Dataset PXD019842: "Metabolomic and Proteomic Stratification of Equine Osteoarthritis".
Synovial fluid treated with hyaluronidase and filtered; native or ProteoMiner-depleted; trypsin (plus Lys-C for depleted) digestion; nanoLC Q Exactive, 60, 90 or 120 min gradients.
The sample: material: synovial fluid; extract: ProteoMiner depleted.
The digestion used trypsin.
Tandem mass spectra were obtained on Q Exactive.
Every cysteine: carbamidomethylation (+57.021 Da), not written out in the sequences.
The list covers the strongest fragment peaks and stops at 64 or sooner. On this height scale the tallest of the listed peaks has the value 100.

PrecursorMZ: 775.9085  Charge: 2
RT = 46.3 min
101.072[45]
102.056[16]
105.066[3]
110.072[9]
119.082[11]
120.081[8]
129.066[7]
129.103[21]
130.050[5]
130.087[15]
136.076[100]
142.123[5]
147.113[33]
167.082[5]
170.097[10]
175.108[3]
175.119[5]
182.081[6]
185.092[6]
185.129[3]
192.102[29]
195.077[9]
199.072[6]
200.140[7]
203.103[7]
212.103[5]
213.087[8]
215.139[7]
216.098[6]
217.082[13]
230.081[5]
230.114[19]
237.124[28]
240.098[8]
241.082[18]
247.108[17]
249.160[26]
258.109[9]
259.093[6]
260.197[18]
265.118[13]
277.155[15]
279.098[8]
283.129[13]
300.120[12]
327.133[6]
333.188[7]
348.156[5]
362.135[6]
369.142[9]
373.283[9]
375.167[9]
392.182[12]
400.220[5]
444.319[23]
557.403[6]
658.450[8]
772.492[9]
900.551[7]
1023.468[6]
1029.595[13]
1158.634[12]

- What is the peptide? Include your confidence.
  YTQEEQNTIALIK (99%)

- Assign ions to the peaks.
  101.072 -> imm Q, 102.056 -> imm E, 129.103 -> y1-H2O, 130.087 -> y1-NH3, 136.076 -> imm Y, 147.113 -> y1, 185.129 -> IA internal, 212.103 -> TQ-H2O internal, 215.139 -> TI internal, 216.098 -> NT internal, 230.114 -> TQ internal, 237.124 -> a2, 240.098 -> QE-H2O internal, 241.082 -> EE-H2O internal, 247.108 -> b2-H2O, 258.109 -> QE internal, 259.093 -> EE internal, 260.197 -> y2, 265.118 -> b2, 373.283 -> y3, 375.167 -> b3-H2O, 400.220 -> NTIA internal, 444.319 -> y4, 557.403 -> y5, 658.450 -> y6, 772.492 -> y7, 900.551 -> y8, 1029.595 -> y9, 1158.634 -> y10

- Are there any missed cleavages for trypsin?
  The peptide contains none.

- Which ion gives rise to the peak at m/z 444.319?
  m/z 444.319, ion y4, the last 4 residues (ALIK), charge 1+.